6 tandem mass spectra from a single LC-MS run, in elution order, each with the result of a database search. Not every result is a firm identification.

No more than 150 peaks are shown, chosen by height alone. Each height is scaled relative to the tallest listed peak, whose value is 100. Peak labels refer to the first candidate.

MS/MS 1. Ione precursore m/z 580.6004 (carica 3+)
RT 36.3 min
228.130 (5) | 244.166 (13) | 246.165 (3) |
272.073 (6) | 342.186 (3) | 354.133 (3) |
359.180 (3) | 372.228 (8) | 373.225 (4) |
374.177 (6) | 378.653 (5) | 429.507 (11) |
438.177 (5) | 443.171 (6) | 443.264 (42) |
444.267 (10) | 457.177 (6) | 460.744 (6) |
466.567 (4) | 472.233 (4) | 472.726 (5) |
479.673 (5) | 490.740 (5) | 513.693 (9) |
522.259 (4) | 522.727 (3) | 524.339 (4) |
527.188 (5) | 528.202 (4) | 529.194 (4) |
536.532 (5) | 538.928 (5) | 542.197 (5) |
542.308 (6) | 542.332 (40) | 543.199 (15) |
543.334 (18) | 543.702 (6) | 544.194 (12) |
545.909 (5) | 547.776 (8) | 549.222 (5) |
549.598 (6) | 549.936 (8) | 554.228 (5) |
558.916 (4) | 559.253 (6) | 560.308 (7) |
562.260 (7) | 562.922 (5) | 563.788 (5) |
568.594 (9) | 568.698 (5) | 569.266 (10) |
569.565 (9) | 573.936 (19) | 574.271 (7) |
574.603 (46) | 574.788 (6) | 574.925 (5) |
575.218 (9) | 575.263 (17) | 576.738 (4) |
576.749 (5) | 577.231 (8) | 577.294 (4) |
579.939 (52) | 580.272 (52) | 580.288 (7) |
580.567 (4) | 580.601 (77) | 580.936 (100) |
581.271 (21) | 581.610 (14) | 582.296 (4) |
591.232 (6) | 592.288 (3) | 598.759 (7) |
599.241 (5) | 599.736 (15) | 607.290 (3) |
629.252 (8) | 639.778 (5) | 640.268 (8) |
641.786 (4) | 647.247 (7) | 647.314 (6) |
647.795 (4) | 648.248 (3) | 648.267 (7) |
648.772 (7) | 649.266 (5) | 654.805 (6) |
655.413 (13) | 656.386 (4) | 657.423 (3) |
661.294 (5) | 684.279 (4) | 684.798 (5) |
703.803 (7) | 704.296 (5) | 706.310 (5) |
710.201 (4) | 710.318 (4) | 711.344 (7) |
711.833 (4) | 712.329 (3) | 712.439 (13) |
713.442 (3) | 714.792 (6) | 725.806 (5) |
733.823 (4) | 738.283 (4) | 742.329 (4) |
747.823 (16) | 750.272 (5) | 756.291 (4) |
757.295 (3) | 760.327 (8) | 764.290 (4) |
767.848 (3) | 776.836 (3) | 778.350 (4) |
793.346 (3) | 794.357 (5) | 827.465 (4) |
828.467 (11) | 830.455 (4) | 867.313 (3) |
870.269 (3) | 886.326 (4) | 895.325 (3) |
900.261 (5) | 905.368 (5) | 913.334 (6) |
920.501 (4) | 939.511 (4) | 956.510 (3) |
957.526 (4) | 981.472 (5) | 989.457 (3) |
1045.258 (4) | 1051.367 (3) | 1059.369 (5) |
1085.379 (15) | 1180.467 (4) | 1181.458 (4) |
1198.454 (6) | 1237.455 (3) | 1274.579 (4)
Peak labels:
244.166  y2+ +PK
372.228  y4+ +GA
443.264  y5+ +A
542.332  y6+ +V
655.413  y7+ +I
712.439  y8+ +G
827.465  y9+ +D
490.740  y10++ +E(al)
647.247  b6+
760.327  b7+ +I
913.334  b8+ +E(al)
457.177  b8++
1085.379  b10+ +DG
543.199  b10++
1198.454  b11+ +I
599.736  b11++
684.798  b13++ +VA
742.329  b7-H2O+
895.325  b8-H2O+
1180.467  b11-H2O+
591.232  b11-NH3++
640.268  b12-H2O++
704.296  b14-H2O++
574.603  prec-H2O+++
574.925  prec-NH3+++
580.601  prec+++
444.267  y5+ iso1
543.334  y6+ iso1
543.702  b10++ iso1
580.936  prec+++ iso1
581.271  prec+++ iso2
581.610  prec+++ iso3
648.248  b6+ iso1
713.442  y8+ iso1
Likeliest peptide: GKDEC(cam)GIEDGIVAGAPK with an aluminium ion in place of three protons (+23.958 Da); the site is not settled [fairly confident]
Neutral mass: 1738.779 Da

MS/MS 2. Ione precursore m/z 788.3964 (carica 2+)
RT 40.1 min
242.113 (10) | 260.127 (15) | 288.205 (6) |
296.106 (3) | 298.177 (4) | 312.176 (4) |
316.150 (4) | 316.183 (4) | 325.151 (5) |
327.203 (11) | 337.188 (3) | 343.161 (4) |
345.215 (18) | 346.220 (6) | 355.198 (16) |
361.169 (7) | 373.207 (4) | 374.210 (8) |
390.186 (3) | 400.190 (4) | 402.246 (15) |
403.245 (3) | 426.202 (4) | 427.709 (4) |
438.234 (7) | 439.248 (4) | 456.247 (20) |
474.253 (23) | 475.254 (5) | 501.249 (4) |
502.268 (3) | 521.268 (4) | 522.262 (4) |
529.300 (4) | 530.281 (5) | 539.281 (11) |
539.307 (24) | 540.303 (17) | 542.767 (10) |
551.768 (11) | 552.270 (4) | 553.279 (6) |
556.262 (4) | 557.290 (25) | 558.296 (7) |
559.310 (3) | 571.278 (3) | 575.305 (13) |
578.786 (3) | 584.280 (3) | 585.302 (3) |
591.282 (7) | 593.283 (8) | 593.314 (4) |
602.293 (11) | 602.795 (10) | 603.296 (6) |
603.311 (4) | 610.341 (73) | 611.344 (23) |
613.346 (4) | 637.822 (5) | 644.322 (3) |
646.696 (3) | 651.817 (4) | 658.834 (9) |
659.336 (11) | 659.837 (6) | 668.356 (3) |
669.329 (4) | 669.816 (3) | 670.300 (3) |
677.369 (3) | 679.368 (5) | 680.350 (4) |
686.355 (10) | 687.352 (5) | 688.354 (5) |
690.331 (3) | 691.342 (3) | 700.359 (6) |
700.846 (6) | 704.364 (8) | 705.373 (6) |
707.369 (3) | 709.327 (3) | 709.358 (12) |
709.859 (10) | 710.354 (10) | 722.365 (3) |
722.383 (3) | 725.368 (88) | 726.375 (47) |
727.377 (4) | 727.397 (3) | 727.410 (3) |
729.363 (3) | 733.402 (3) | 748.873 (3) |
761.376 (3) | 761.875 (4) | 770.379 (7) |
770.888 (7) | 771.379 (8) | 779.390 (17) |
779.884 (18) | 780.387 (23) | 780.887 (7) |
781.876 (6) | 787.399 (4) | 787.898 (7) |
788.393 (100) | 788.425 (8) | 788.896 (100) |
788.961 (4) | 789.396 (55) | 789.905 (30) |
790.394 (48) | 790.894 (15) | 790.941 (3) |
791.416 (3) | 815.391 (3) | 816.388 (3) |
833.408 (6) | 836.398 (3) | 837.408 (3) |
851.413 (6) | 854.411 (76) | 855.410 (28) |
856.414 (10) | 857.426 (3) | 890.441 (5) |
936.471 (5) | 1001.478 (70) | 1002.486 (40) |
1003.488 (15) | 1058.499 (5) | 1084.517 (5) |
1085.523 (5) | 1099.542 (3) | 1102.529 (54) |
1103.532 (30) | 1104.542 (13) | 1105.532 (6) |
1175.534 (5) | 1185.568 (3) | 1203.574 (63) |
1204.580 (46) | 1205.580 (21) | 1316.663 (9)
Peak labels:
288.205  y2+ +LR
402.246  y3+ +N
539.307  y4+ +H
610.341  y5+ +A
725.368  y6+ +N(deam)
854.411  y7+ +E
427.709  y7++
1001.478  y8+ +F
501.249  y8++
1102.529  y9+ +T
551.768  y9++
1203.574  y10+ +T
602.293  y10++
1316.663  y11+ +I
658.834  y11++
709.358  y12++ +T
260.127  b3+ +TGT
373.207  b4+ +I
474.253  b5+ +T
575.305  b6+ +T
722.365  b7+ +F
851.413  b8+ +E
593.314  y5-NH3+
836.398  y7-H2O+
1084.517  y9-H2O+
542.767  y9-H2O++
1185.568  y10-H2O+
593.283  y10-H2O++
700.359  y12-H2O++
700.846  y12-NH3++
729.363  y13-NH3++
242.113  b3-H2O+
355.198  b4-H2O+
456.247  b5-H2O+
557.290  b6-H2O+
704.364  b7-H2O+
833.408  b8-H2O+
345.215  a4+
779.390  prec-H2O++
779.884  prec-NH3++
788.393  prec++
346.220  a4+ iso1
475.254  b5+ iso1
552.270  y9++ iso1
558.296  b6-H2O+ iso1
602.795  y10++ iso1
603.296  y10++ iso2
611.344  y5+ iso1
659.336  y11++ iso1
659.837  y11++ iso2
705.373  b7-H2O+ iso1
709.859  y12++ iso1
710.354  y12++ iso2
726.375  y6+ iso1
727.377  y6+ iso2
780.387  prec-NH3++ iso1
780.887  prec-NH3++ iso2
788.896  prec++ iso1
789.396  prec++ iso2
837.408  y7-H2O+ iso1
855.410  y7+ iso1
856.414  y7+ iso2
1002.486  y8+ iso1
1003.488  y8+ iso2
1085.523  y9-H2O+ iso1
1103.532  y9+ iso1
1104.542  y9+ iso2
1204.580  y10+ iso1
1205.580  y10+ iso2
Likeliest peptide: TGTITTFEN(deam)AHNLR [confident]
Monoisotopic mass: 1574.7689 Da; Neutral mass: 1574.778 Da

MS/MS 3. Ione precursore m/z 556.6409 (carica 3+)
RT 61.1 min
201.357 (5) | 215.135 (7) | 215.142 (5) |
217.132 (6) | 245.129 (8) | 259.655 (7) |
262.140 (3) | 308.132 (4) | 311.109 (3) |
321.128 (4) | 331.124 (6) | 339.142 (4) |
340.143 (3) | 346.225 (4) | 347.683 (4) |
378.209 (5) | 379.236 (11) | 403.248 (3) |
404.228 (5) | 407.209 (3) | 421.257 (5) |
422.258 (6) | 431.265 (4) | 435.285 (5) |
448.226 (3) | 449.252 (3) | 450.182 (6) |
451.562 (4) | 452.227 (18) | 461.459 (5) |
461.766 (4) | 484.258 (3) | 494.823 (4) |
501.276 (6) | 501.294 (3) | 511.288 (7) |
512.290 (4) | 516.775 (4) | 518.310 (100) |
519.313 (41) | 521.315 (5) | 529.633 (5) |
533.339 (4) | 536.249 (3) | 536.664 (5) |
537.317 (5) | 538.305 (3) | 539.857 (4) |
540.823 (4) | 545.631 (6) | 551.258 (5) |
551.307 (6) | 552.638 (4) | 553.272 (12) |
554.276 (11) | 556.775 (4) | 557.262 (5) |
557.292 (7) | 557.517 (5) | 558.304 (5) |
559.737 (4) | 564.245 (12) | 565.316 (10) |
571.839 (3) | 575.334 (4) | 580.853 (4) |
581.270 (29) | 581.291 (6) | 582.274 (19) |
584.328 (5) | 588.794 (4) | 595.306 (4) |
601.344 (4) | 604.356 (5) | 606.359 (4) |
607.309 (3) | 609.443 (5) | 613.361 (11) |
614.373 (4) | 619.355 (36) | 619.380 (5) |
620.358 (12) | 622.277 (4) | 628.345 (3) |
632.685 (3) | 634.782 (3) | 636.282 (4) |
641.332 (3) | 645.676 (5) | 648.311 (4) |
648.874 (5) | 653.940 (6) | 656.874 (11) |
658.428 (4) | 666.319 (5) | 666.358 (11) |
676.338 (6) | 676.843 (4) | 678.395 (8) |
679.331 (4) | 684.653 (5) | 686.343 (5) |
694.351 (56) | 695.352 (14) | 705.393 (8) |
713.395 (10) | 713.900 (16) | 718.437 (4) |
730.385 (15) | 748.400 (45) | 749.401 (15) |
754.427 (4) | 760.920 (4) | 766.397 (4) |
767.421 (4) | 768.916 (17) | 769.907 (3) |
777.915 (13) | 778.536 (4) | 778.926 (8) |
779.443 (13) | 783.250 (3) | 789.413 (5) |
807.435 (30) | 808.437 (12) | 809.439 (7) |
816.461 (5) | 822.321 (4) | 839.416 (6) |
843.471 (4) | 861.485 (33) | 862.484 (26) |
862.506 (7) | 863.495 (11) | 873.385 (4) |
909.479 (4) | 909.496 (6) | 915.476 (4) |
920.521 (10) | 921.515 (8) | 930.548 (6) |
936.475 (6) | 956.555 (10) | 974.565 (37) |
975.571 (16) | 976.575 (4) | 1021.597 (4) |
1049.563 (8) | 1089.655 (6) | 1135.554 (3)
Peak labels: none made
Likeliest peptide: unidentified
Neutral mass: 1666.901 Da

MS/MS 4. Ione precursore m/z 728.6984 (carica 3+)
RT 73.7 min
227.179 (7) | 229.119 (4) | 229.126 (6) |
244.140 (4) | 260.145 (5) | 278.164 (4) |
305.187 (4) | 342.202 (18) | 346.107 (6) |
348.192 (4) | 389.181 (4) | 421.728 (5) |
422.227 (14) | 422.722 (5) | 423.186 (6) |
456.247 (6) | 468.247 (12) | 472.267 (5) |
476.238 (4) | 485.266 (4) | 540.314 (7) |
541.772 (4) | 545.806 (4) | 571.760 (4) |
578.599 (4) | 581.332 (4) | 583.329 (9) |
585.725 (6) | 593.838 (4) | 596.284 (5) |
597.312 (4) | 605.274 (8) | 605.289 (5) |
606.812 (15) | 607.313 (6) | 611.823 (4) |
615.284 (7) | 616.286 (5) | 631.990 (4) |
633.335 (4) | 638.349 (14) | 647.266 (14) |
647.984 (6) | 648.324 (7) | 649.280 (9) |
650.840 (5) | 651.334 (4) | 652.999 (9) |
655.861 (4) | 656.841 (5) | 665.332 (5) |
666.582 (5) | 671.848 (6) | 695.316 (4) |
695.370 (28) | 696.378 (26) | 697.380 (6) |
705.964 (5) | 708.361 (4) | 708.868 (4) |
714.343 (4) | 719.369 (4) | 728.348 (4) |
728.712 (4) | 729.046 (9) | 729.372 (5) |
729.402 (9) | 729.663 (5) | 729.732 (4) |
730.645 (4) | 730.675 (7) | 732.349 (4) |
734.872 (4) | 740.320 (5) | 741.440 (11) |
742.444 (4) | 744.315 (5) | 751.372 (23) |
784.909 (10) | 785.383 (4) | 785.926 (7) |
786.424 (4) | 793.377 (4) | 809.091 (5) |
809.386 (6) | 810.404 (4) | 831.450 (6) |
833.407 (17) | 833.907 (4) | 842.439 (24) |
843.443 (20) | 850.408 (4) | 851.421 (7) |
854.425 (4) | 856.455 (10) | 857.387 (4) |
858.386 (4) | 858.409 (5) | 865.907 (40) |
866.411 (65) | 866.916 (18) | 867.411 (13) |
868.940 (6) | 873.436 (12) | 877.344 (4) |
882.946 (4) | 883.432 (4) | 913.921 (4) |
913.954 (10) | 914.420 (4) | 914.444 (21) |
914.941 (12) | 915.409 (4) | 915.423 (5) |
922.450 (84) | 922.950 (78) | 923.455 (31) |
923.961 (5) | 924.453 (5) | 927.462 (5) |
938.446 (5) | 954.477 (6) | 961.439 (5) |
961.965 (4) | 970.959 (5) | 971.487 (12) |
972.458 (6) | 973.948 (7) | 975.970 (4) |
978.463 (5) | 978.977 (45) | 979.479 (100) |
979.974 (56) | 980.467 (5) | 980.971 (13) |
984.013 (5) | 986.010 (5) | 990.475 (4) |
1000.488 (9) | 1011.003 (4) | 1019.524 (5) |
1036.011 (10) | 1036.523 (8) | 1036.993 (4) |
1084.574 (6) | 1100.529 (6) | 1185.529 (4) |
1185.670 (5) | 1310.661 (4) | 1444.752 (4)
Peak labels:
305.187  y3+ +TGK
468.247  y4+ +Y
581.332  y5+ +I
638.349  y6+ +G
695.370  y7+ +G
348.192  y7++
842.439  y8+ +F
421.728  y8++
971.487  y9+ +E
1084.574  y10+ +L
1310.661  y12+ +PE
914.444  y16++
978.977  y17++ +E
227.179  b2+ +LL
485.266  b4+ +EE
873.436  b7+ +MKE
606.812  b10++ +PEL
990.475  b17++
954.477  y9-NH3+
793.377  b14-NH3++
422.227  y8++ iso1
607.313  b10++ iso1
696.378  y7+ iso1
697.380  y7+ iso2
843.443  y8+ iso1
914.941  y16++ iso1
979.479  y17++ iso1
979.974  y17++ iso2
980.467  y17++ iso3
Likeliest peptide: LLEEMKEPELEFGGIYTGK picked at isotope +1 [fairly confident]
Monoisotopic mass: 2182.0868 Da; Neutral mass: 2183.073 Da (M+1 peak)

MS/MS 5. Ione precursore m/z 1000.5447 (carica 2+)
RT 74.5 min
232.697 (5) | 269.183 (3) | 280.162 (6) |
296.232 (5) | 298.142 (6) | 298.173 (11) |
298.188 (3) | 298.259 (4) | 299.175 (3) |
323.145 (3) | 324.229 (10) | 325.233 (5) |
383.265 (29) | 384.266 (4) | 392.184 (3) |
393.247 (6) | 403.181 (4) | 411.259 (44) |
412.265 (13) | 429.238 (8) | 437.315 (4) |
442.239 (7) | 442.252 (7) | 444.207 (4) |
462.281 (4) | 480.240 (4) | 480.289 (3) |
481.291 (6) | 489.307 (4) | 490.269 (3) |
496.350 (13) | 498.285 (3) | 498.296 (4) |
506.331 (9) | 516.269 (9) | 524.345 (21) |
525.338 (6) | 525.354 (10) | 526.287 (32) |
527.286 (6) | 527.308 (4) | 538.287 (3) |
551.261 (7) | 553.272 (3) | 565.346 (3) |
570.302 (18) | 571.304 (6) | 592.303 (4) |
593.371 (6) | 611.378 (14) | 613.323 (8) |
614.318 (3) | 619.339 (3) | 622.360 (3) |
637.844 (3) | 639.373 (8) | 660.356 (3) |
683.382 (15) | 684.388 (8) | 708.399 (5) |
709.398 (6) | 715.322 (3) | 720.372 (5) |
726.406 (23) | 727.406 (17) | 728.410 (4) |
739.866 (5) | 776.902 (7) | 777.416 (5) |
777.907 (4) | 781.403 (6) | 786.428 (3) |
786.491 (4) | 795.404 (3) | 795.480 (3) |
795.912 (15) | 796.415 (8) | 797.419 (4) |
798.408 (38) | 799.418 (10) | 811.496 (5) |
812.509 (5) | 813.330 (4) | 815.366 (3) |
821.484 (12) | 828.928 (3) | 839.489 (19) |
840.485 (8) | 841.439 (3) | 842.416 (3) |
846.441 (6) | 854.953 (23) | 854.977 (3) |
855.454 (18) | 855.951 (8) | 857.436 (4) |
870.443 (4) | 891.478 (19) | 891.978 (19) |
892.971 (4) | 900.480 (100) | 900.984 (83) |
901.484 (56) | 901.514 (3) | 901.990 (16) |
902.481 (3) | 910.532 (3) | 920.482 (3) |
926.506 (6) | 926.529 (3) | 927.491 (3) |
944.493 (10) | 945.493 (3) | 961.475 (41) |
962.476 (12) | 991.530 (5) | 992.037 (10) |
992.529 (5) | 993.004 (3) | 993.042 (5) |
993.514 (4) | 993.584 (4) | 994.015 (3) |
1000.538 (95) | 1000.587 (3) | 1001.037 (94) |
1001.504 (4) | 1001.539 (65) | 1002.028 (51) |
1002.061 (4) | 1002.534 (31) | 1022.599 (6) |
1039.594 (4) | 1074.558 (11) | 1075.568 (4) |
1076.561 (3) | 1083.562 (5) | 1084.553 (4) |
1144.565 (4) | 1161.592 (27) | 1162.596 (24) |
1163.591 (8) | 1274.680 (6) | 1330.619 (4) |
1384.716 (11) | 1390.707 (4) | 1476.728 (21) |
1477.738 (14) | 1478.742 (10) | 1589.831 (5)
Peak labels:
442.239  y3+ +H(cam)TK
570.302  y4+ +Q
683.382  y5+ +I
798.408  y6+ +D
961.475  y7+ +Y
1074.558  y8+ +L
1161.592  y9+ +S
1274.680  y10+ +L
637.844  y10++
1476.728  y12+ +SD
1589.831  y13+ +I
795.404  y13++
900.480  y15++ +PL
298.173  b3+ +LSP
411.259  b4+ +L
524.345  b5+ +I
611.378  b6+ +S
726.406  b7+ +D
839.489  b8+ +L
926.506  b9+ +S
1039.594  b10+ +L
927.491  b16++
553.272  y4-NH3+
1144.565  y9-NH3+
891.478  y15-H2O++
280.162  b3-H2O+
393.247  b4-H2O+
506.331  b5-H2O+
593.371  b6-H2O+
708.399  b7-H2O+
821.484  b8-H2O+
383.265  a4+
496.350  a5+
811.496  a8+
991.530  prec-H2O++
992.037  prec-NH3++
1000.538  prec++
323.145  int QH(cam)
324.229  int PLI
392.184  int LYD
403.181  int SDLS
429.238  int LISD
526.287  int PLISD
551.261  int DIQH(cam)
639.373  int PLISDL
299.175  b3+ iso1
384.266  a4+ iso1
412.265  b4+ iso1
527.286  int PLISD iso1
571.304  y4+ iso1
684.388  y5+ iso1
727.406  b7+ iso1
728.410  b7+ iso2
799.418  y6+ iso1
840.485  b8+ iso1
891.978  y15-H2O++ iso1
900.984  y15++ iso1
901.484  y15++ iso2
901.990  y15++ iso3
962.476  y7+ iso1
1001.037  prec++ iso1
1001.539  prec++ iso2
1075.568  y8+ iso1
1162.596  y9+ iso1
1163.591  y9+ iso2
1477.738  y12+ iso1
1478.742  y12+ iso2
Likeliest peptide: LSPLISDLSLYDIQH(cam)TK [leaning]
Neutral mass: 1999.075 Da

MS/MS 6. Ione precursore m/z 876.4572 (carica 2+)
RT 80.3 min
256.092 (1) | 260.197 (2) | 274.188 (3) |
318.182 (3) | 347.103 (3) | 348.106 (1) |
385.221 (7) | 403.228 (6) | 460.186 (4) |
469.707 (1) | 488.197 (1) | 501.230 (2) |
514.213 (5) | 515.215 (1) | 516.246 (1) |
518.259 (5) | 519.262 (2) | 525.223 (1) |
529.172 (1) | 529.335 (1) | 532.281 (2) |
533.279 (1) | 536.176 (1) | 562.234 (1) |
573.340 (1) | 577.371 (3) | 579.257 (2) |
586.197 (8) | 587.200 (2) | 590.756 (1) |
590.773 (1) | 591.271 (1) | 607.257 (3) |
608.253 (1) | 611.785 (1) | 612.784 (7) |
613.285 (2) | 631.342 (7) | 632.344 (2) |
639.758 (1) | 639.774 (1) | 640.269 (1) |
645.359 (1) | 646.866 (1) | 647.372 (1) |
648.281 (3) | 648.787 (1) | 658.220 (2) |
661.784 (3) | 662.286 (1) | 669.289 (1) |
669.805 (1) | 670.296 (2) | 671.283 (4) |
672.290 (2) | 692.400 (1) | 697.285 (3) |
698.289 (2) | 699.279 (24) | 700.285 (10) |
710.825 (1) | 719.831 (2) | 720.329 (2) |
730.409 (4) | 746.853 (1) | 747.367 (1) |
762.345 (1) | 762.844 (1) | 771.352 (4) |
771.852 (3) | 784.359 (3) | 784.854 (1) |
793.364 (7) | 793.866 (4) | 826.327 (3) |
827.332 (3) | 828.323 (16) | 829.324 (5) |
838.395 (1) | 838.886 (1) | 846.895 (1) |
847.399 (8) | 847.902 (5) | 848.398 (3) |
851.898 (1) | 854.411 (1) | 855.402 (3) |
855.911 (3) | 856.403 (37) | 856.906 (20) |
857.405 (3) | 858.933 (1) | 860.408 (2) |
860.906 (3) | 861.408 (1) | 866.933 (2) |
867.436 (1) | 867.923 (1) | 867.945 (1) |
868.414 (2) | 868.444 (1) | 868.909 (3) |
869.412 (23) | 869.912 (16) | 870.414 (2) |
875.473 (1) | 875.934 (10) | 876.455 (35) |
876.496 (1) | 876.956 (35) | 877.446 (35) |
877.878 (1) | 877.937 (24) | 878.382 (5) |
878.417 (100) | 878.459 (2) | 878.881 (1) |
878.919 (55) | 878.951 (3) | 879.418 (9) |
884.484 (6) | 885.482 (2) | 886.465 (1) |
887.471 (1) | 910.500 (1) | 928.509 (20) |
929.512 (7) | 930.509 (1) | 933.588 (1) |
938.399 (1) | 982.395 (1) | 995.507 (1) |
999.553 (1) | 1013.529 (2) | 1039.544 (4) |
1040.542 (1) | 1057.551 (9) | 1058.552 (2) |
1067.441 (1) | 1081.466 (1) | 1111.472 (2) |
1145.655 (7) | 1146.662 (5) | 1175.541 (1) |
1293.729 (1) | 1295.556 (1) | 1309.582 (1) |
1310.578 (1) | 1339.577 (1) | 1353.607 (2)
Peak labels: none made
Likeliest peptide: no reliable match
Neutral mass: 1750.900 Da

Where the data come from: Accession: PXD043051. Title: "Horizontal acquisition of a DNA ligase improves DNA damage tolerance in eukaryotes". This sample is of Adineta vaga origin. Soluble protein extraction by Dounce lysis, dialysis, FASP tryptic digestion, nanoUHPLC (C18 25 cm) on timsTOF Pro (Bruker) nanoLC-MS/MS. Sample conditions: material: whole animal soluble protein extract. Proteins were subjected to digestion with trypsin. Instrument | timsTOF Pro.